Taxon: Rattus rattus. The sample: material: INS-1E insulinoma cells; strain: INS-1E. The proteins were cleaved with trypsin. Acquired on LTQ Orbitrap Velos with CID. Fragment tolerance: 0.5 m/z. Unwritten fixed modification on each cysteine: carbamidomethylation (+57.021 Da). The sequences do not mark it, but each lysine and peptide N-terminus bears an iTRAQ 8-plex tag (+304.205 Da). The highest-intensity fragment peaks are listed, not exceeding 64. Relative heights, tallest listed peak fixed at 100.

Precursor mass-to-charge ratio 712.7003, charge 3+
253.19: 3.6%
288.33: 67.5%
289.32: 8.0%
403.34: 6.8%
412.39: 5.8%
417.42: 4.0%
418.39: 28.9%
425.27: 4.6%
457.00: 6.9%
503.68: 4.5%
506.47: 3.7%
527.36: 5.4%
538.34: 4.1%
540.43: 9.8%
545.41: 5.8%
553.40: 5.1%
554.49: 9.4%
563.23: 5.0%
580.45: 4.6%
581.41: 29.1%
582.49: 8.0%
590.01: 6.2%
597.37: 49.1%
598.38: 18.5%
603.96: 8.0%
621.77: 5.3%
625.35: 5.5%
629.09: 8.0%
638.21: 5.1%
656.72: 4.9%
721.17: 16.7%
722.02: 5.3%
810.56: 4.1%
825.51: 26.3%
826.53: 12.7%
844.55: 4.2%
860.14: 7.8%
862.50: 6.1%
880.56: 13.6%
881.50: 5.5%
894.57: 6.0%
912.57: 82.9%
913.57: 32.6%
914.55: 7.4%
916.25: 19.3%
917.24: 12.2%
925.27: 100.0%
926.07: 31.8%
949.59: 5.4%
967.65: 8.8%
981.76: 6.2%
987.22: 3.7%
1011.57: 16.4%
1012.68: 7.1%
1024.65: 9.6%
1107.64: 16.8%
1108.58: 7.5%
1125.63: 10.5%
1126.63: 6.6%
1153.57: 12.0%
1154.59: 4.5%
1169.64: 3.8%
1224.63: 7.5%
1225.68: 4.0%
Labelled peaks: y2 = 288.33; y3 = 403.34; b1 = 418.39; y8^2 = 457.00; y9^2 = 506.47; y4 = 540.43; a2 = 553.40; b8-18^2 = 554.49; y5-17 = 580.45; b2 = 581.41; b2 isotope = 582.49; y5 = 597.37; y5 isotope = 598.38; b9-18^2 = 603.96; y12^2 = 629.09; y14^2 = 721.17; y7 = 825.51; y7 isotope = 826.53; y16^2 = 860.14; b5-18 = 862.50; b5 = 880.56; b5 isotope = 881.50; y8-18 = 894.57; y8 = 912.57; y8 isotope = 913.57; b15-18^2 = 916.25; b15^2 = 925.27; b6-18 = 949.59; b6 = 967.65; b16^2 = 981.76; y9 = 1011.57; y9 isotope = 1012.68; b7 = 1024.65; b8-18 = 1107.64; b8-18 isotope = 1108.58; b8 = 1125.63; b8 isotope = 1126.63; y11 = 1169.64; b9 = 1224.63; b9 isotope = 1225.68
Putative peptide: LYDPSSGTVSLDGHDIR 0.99
Theoretical neutral mass: 2135.0802 Da
Cleavages seen: 14 of 16
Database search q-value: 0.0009